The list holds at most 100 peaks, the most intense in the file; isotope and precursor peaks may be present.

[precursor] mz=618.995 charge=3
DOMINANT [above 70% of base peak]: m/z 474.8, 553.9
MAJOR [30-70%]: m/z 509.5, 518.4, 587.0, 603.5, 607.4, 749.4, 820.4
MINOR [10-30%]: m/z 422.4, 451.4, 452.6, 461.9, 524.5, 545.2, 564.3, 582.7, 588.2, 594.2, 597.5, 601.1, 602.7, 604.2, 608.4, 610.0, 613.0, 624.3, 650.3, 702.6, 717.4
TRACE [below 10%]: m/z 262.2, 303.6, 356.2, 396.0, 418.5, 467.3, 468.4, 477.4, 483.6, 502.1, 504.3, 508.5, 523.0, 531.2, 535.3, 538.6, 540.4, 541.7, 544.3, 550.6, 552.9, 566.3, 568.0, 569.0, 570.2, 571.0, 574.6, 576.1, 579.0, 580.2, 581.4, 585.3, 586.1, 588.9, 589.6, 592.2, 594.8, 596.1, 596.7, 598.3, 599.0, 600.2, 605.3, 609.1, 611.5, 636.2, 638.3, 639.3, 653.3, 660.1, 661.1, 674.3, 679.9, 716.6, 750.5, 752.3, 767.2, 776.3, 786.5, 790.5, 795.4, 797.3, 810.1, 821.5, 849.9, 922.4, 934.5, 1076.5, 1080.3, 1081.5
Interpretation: [+304.2071]-TAFPNSIAVDLC[+57.0215]SR, probability 0.99
Modifications: a TMTpro tag on the N-terminus and carbamidomethylation on C12; Theoretical neutral mass: 1853.9630 Da; Explained intensity: 36%; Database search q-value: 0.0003; Protein: HEAT repeat-containing protein 3 (HEATR3, Q7Z4Q2); Taxon: Homo sapiens; Neutral mass: 1853.963 Da
Annotated peaks: 262.2 y2+, 422.4 y3+, 477.4 b2+, 509.5 b7-H2O++, 518.4 b7++, 535.3 y4+, 553.9 b8++, 603.5 b9++, 613.0 prec-H2O+++, 624.3 b3+, 650.3 y5+, 661.1 b10++, 717.4 b11++, 749.4 y6+, 750.5 y6+ isotope, 820.4 y7+, 821.5 y7+ isotope, 922.4 b6+

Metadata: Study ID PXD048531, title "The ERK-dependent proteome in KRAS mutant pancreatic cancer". organism=Homo sapiens. The study maps ERK-dependent protein and phosphosite changes in KRAS mutant pancreatic cancer cell lines treated with the selective ERK1/2 inhibitor SCH772984 or DMSO for 1 and 24 h. Each cell line forms one TMTpro 16-plex set (quadruplicates per condition and time), fractionated by high-pH reversed phase and analysed for global proteome and Fe-NTA/TiO2-enriched phosphoproteome. Sample conditions: material: cultured cells; health: pancreatic ductal adenocarcinoma (KRAS mutant); extract: total peptides (global proteome); multiplexed conditions: SCH772984 1 uM vs vehicle (DMSO), 1 h and 24 h; fraction: 8. The protease used was trypsin. Fragmentation was carried out by CID, with Orbitrap Fusion Lumos as the instrument. Fragments were measured at unit resolution, so match them within 0.5 m/z.